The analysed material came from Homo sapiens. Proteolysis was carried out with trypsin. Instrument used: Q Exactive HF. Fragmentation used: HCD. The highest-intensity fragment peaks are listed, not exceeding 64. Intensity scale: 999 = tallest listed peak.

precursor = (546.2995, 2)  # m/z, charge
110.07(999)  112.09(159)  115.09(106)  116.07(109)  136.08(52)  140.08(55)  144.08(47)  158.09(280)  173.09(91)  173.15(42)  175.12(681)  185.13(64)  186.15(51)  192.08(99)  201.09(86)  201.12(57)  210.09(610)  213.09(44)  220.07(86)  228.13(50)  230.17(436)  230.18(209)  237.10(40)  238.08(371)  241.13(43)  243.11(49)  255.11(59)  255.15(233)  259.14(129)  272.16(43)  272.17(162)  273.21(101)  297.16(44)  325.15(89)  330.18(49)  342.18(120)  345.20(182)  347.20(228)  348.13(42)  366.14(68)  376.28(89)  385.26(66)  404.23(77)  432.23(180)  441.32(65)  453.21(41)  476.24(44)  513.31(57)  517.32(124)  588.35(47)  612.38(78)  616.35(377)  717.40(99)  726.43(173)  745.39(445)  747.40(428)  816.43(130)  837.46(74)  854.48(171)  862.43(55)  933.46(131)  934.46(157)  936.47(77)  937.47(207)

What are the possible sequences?
(tmt)-DSLAEATR (very high, 99%)

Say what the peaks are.
175.12 y1; 745.39 b5; 230.17 intact tag; 747.40 y7; 616.35 b4; 158.09 y1-NH3; 347.20 y3; 345.20 b1; 432.23 b2; 112.09 R-NH3 immonium; 816.43 b6; 259.14 y2-NH3; 517.32 a3; 717.40 a5; 404.23 a2; 330.18 y3-NH3; 588.35 a4; 476.24 y4; 272.16 int. SLA

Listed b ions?
b1, b2, b4, b5 and b6.

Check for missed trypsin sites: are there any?
No missed cleavages.